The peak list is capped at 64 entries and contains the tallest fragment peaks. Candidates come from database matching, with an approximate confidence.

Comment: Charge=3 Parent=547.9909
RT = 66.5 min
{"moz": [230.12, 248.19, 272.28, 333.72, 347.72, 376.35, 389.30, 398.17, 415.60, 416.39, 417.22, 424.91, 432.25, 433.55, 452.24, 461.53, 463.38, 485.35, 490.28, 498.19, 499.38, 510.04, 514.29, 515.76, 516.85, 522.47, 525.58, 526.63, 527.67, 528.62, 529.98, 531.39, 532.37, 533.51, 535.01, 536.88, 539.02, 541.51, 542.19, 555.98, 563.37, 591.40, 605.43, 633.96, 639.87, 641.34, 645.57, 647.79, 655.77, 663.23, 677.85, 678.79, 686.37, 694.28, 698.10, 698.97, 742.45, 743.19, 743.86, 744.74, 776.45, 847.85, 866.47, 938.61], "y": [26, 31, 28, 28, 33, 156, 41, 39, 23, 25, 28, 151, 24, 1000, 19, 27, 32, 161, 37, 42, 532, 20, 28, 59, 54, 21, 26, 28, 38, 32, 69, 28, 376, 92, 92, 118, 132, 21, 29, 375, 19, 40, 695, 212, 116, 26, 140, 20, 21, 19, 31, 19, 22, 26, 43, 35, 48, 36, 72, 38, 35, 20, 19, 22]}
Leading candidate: (tmt)-MHPVTAMLVGK(tmt)
ID confidence: secure, 99%
Also possible: none close
Calculated mass: 1640.9512 Da
Share of listed intensity explained: 62%
Backbone bonds with an ion: 6 of 10
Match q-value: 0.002
Protein match: Leukotriene A-4 hydrolase (LTA4H, P09960)
Termini: one end was not made by the enzyme
Order taken from the database: M1-H2, P3-A6
Peak assignments: y1+ (376.35), y2+ (433.55), b2+ (498.19), b7++ (499.38), y3+ (532.37), y3+ M+1 (533.51), b8++ (555.98), b9++ (605.43), b10++ (633.96), y4+ (645.57), y5+ (776.45), b6+ (866.47)

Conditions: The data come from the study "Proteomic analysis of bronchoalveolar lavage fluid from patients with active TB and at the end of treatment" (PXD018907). The sample was taken from Homo sapiens. Sample conditions: material: bronchoalveolar lavage fluid supernatant; mixed groups: active TB pretreatment and end of treatment in one TMT set; extract: albumin and IgG depleted, C18 StageTip fractionated peptides; fraction: fraction 9. The digesting enzyme was trypsin. Note that the data were acquired on Orbitrap Fusion Lumos with CID fragmentation. Fragment masses are of low resolution, good to about 0.5 m/z.